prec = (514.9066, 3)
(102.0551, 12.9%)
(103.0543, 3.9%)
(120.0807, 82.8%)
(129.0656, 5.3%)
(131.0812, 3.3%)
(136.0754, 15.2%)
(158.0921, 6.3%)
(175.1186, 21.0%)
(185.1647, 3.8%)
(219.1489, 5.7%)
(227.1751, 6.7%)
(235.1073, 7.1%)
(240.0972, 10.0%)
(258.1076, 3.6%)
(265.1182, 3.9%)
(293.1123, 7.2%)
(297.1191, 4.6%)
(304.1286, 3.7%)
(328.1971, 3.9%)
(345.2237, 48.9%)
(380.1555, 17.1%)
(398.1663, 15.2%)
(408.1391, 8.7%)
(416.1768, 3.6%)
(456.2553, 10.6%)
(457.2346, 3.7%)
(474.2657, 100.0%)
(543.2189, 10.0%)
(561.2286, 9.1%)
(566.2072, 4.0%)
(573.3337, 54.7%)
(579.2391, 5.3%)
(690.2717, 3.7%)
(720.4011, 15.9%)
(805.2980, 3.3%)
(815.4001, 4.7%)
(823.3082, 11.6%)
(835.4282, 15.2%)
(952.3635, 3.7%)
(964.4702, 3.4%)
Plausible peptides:
- EQGTYEDFVEGLR: 99%
Modifications: none
Chemical formula: C67H99N17O25
Monoisotopic mass: 1541.6998 Da
Mass error: -1.2 ppm
Organism: Homo sapiens
Neutral mass: 1541.698 Da
Annotated peaks:
(102.0551, 12.9%) a1
(103.0543, 3.9%) unknown
(120.0807, 82.8%) immonium F
(129.0656, 5.3%) unknown
(131.0812, 3.3%) unknown
(136.0754, 15.2%) immonium Y
(158.0921, 6.3%) y1-NH3
(175.1186, 21.0%) y1
(185.1647, 3.8%) unknown
(219.1489, 5.7%) unknown
(227.1751, 6.7%) unknown
(235.1073, 7.1%) unknown
(240.0972, 10.0%) b2-H2O
(258.1076, 3.6%) b2
(265.1182, 3.9%) TY internal
(293.1123, 7.2%) YE internal
(297.1191, 4.6%) b3-H2O
(304.1286, 3.7%) unknown
(328.1971, 3.9%) y3-NH3
(345.2237, 48.9%) y3
(380.1555, 17.1%) unknown
(398.1663, 15.2%) b4-H2O
(408.1391, 8.7%) YED internal
(416.1768, 3.6%) b4
(456.2553, 10.6%) y4-H2O
(457.2346, 3.7%) y4-NH3
(474.2657, 100.0%) y4
(543.2189, 10.0%) unknown
(561.2286, 9.1%) b5-H2O
(566.2072, 4.0%) unknown
(573.3337, 54.7%) y5
(579.2391, 5.3%) b5
(690.2717, 3.7%) b6-H2O
(720.4011, 15.9%) y6
(805.2980, 3.3%) b7-H2O
(815.4001, 4.7%) unknown
(823.3082, 11.6%) b7
(835.4282, 15.2%) y7
(952.3635, 3.7%) b8-H2O
(964.4702, 3.4%) y8

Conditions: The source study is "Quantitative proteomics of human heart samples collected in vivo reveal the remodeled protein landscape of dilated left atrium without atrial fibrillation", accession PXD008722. Organism: Homo sapiens. Recorded for this sample: material: right atrium biopsy; clinical group: mitral valve regurgitation; fraction: 12. Digested with trypsin. Spectra were acquired by HCD fragmentation; the instrument was Q Exactive.